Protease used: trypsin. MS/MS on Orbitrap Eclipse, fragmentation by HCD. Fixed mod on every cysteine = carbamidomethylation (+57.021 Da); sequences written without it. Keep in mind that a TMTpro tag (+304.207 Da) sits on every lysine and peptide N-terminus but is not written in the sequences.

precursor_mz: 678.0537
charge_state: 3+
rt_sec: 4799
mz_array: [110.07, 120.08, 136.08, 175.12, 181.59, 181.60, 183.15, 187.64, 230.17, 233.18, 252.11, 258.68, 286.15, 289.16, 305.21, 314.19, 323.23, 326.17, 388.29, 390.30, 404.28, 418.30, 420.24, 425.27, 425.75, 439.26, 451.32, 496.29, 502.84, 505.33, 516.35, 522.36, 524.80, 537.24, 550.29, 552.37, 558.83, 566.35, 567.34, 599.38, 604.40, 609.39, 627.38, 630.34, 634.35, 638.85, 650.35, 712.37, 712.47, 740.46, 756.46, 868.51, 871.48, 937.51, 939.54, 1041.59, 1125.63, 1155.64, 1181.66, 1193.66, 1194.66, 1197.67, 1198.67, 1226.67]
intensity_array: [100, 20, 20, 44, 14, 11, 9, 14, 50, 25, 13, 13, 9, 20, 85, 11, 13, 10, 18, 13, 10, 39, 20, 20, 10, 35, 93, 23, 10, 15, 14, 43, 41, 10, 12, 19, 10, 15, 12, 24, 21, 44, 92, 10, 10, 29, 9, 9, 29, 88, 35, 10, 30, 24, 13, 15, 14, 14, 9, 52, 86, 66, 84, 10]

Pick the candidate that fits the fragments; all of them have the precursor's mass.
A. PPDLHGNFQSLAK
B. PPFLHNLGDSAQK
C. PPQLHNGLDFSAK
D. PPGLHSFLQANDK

Choose C, PPQLHNGLDFSAK.

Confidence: 99%
Fragment ions: 110.07 imm(H) | 451.32 y1 | 627.38 b3 | 740.46 b4 | 305.21 tag ion | 609.39 y3 | 522.36 y2 | 524.80 b7^2+ | 756.46 y4 | 439.26 b5^2+ | 871.48 y5 | 638.85 b9^2+ | 712.47 a4 | 599.38 a3 | 496.29 b6^2+ | 120.08 imm(F) | 1041.59 y7 | 505.33 y2-NH3 | 1155.64 y8 | 252.11 internal HN | 630.34 b9-NH3^2+